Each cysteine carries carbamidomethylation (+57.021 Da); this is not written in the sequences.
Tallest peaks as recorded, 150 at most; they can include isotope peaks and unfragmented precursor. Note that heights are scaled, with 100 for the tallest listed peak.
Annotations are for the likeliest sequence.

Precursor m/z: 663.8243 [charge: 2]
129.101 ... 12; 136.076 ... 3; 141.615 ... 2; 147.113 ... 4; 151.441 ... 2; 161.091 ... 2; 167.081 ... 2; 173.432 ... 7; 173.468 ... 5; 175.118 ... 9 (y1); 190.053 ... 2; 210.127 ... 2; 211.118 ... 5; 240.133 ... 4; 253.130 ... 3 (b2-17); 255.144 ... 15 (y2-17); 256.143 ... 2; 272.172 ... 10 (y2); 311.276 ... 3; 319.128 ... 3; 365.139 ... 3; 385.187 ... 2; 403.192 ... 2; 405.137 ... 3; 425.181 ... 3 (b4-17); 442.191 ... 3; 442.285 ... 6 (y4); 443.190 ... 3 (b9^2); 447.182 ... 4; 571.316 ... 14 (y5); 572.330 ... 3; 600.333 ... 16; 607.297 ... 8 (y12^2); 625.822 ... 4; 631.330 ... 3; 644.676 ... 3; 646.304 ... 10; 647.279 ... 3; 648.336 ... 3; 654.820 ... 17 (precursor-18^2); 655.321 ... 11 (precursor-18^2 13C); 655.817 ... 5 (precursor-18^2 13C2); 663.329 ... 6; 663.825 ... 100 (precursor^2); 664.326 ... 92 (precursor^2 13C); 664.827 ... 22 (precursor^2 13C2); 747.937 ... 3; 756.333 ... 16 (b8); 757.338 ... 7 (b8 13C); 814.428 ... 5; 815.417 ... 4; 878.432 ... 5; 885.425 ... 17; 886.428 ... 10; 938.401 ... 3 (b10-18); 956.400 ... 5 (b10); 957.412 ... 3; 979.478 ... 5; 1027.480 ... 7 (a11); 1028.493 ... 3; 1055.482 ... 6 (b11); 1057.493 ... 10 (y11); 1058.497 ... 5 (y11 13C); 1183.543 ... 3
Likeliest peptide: [Acetyl]-ARGDAGADEAVPR (firm, 99%)
Molecular formula: C53H87N19O21 | Precursor mass error: +1.2 ppm | Explained intensity: 67% | Observed mass: 1325.634 Da

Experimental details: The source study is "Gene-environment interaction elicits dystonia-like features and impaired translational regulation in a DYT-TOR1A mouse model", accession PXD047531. Organism: Mus musculus. Sample details: material: cerebral cortex; treatment: naive (no nerve injury); fraction: 5. Cleavage enzyme: trypsin. The mass spectrometer used was Orbitrap Fusion, with HCD as the fragmentation method.